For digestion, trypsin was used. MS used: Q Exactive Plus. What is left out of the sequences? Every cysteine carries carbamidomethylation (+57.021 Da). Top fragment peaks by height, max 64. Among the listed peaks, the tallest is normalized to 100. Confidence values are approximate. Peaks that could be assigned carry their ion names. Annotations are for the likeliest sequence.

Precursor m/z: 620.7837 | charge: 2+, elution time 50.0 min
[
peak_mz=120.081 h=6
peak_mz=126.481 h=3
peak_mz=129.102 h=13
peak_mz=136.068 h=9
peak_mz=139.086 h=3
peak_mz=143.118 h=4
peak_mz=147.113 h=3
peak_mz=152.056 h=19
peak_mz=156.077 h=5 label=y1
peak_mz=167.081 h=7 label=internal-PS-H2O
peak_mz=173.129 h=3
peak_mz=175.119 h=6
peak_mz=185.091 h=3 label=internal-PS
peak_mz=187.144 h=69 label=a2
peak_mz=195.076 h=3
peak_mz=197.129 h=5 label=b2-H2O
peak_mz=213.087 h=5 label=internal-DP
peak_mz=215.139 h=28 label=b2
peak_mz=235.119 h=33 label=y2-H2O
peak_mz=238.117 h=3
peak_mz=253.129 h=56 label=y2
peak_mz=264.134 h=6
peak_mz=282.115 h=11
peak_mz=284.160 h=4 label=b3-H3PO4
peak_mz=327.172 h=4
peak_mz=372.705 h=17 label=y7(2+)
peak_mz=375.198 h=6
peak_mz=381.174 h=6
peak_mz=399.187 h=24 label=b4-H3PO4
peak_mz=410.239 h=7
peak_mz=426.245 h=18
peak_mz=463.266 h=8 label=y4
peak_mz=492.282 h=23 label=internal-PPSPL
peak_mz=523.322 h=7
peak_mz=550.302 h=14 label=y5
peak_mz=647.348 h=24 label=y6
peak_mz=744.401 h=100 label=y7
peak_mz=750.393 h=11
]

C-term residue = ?
H = histidine.

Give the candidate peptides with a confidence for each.
1. TLS[Phospho]DPPSPLPH - fairly high, 90%
2. T[Phospho]LSDPPSPLPH - very low, 5%
The doubt is over which residue is modified.